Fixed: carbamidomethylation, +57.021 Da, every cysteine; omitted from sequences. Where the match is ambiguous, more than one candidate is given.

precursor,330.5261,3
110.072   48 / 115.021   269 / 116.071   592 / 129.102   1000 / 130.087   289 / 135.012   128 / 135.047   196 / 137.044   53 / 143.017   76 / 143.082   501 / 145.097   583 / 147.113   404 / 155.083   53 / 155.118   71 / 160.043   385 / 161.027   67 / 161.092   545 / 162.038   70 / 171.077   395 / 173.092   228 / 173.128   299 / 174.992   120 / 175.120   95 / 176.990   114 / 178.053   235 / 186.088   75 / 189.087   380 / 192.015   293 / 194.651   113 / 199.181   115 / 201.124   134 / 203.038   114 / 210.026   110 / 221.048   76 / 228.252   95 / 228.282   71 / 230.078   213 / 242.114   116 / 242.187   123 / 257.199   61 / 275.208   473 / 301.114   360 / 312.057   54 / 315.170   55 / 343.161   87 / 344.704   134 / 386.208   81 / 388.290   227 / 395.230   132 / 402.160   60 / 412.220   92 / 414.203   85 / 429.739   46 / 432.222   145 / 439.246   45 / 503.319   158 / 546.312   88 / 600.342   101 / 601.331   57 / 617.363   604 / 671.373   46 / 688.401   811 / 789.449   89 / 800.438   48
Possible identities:
1. LSTANDIKK [almost certain]
PTMs: none
Elemental formula: C42H76N12O15
Theoretical neutral mass: 988.5553 Da
Error: +1.2 ppm
Share of listed intensity explained: 44%
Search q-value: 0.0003
Neutral mass: 988.556 Da
Matched peaks: y1-18 129.102, y1-17 130.087, y1 147.113, a2 173.128, y3^2+ 194.651, b2 201.124, y2-18 257.199, y2 275.208, internal AND 301.114, internal NDI 343.161, y6^2+ 344.704, y3 388.290, y7^2+ 395.230, internal TAND 402.160, internal ANDI 414.203, y8-18^2+ 429.739, y4 503.319, y5-17 600.342, y5 617.363, y6-17 671.373, y6 688.401, y7 789.449

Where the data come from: Source species: Temnothorax nylanderi. Digestion of the proteins employed trypsin. MS2 spectra: HCD, acquired on Q Exactive HF.